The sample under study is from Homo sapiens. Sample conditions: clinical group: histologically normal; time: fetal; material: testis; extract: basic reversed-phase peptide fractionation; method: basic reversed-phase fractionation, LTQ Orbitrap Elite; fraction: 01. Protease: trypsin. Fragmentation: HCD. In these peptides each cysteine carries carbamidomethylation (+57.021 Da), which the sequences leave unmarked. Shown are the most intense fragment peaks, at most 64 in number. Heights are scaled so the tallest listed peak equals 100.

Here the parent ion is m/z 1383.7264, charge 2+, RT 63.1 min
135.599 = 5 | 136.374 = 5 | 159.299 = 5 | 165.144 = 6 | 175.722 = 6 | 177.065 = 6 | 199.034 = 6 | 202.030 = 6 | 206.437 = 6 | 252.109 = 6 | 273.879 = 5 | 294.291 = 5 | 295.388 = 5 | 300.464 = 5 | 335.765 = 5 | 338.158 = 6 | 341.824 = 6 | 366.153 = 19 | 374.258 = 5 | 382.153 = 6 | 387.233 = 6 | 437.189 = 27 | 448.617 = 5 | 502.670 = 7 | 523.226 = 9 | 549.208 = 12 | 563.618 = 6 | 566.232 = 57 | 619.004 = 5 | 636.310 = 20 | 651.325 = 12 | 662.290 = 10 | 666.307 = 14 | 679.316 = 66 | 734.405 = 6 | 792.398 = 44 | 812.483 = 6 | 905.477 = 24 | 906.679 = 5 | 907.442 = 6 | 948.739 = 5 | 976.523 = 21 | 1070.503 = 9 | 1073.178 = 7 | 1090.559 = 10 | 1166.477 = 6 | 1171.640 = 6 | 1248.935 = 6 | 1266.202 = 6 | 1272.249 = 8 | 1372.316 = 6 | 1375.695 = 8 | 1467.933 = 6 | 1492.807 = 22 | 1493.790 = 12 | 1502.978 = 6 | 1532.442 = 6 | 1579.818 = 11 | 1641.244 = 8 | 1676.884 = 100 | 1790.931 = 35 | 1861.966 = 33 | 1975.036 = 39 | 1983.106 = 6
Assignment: (+43.01)-ANHAELILANPSPVLIYQISSSETR, secure, 99%
Modified residues: carbamylation on the N-terminus
Chemical formula: C121H196N34O40
Calculated mass: 2765.4348 Da
Precursor error: +1.2 ppm
Explained intensity: 68%
Source protein: Squalene monooxygenase (SQLE, Q14534)
Location: 319-343
Neutral mass: 2765.438 Da
Fragment matches:
internal NH 252.109
a3 338.158
b3 366.153
b4 437.189
b5-NH3 549.208
b5 566.232
a6 651.325
b6-NH3 662.290
y6 666.307
b6 679.316
b7 792.398
b8 905.477
y8 907.442
b9 976.523
y9 1070.503
b10 1090.559
y13 1492.807
y14 1579.818
y15 1676.884
y16 1790.931
y17 1861.966
y18 1975.036